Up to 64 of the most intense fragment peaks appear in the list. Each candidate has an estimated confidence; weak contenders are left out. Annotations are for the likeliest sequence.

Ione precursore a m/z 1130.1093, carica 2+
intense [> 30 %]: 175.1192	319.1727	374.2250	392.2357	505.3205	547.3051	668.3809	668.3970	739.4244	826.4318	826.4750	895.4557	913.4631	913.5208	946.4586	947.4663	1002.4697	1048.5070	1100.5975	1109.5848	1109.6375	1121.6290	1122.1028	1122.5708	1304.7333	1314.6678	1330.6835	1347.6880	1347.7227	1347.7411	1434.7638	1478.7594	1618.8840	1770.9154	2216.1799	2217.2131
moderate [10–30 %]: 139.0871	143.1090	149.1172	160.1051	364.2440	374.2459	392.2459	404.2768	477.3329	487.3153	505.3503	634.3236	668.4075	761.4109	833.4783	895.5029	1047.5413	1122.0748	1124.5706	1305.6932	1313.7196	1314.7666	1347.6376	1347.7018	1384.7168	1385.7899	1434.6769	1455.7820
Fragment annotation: y1 +R 175.12; y3 +GS 319.17; y6 +SLD 634.32; y9 +PSQ 946.46; y19 1770.92; b1 +(itraq8)-S 392.25; b6 761.41
Proposed peptide: (itraq8)-SPSGGAAGPLLTPSQSLDGSR
Assignment confidence: 0.90
Chemical formula: C88[13C]7H159N28[15N]O34 | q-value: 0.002 | Protein: BTB domain-containing protein (KCTD12, A0ABI7WJX0) | Protein's organism: Felis catus | Residues whose order the peaks leave open: S3-A6, A7-T12, P13-Q15, S16-D18, G19-S20

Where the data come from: Sample organism: Felis catus. Proteolysis was carried out with trypsin. MS/MS acquired on TripleTOF 5600.